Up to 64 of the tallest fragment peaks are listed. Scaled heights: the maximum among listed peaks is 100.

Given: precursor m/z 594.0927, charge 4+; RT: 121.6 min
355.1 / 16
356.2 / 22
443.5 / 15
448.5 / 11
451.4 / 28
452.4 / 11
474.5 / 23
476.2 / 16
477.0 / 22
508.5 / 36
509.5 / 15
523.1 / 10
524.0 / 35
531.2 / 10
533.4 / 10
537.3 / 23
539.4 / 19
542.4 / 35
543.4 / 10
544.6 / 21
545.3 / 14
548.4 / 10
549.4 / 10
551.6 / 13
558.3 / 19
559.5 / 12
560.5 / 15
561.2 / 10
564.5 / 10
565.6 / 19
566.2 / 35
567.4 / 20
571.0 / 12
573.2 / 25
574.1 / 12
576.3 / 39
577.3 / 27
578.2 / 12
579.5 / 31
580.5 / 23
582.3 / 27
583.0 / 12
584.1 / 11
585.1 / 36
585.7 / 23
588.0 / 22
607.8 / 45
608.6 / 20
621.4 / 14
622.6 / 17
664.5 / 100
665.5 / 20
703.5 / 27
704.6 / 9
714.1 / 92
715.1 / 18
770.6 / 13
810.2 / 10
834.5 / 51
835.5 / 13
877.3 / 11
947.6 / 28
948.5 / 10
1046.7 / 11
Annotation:
y1 +K[TMTpro]	451.4
y2 +G	508.5
y3 +L	621.4
y5^2 +HH	448.5
y7^2 +MG	542.4
y8^2 +M	607.8
y9^2 +I	664.5
y10^2 +V	714.1
y11^2 +I	770.6
b4	703.5
b5 +M	834.5
b6 +I	947.6
b7 +V	1046.7
b7^2	524.0
b13^2	877.3
b13^3	585.1
y1 iso1	452.4
y2 iso1	509.5
b4 iso1	704.6
b5 iso1	835.5
b6 iso1	948.5
Sequence: [TMTpro]-LLGN[Deamidated]MIVIMMGHHLGK[TMTpro] (good)
PTMs: a TMTpro tag on the N-terminus, deamidation on N4 and a TMTpro tag on K16
Explained intensity: 45%
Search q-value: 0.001
Order not shown by the fragments: L1-N4, M10-G11

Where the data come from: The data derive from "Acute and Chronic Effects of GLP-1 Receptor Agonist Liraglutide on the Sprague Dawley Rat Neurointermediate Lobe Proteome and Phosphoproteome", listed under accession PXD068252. Sample organism: Rattus norvegicus. The sample: material: neurointermediate lobe of pituitary; strain: Sprague Dawley; fraction: 12. The sample was digested using trypsin. Fragmentation: CID; instrument: Orbitrap Fusion Lumos. The fragment scans are low resolution (about ±0.5 m/z).